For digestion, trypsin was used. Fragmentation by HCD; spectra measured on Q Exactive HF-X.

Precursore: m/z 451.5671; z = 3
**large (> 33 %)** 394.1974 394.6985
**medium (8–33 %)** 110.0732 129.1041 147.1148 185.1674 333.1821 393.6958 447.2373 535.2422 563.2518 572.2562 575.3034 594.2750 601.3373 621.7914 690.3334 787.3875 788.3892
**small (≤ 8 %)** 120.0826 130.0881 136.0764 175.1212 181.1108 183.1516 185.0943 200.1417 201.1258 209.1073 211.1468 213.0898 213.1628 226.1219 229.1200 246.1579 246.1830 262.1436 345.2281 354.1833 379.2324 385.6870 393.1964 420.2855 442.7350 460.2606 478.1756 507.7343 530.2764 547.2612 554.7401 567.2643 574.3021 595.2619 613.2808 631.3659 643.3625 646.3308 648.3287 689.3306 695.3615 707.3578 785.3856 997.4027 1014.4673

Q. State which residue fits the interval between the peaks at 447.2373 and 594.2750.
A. They sit 147.0377 apart, and that matches methionine (M) with oxidation (residue mass 147.0354).

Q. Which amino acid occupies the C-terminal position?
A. The residue is arginine (R).

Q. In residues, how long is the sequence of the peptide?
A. Residues: 12.

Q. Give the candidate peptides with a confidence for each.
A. M[+15.9949]KDGVVIM[+15.9949]NASR, firm, 99%

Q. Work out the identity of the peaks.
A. y1 at 175.12; y6++ at 354.18; y4 at 447.24; y10-H2O++ at 530.28; b5 at 547.26; y5 at 594.28; y6-CH4SO at 643.36; b6 at 646.33; y6-NH3 at 690.33; y6 at 707.36
Apparently also in the isolation window: IVEDNHLSDADK/3 at m/z 452.56, with y1 at 147.11; b2 at 213.16; y2 at 262.14; y3 at 333.18; y5 at 535.24; y6 at 648.33; y7 at 785.39; y9 at 1014.47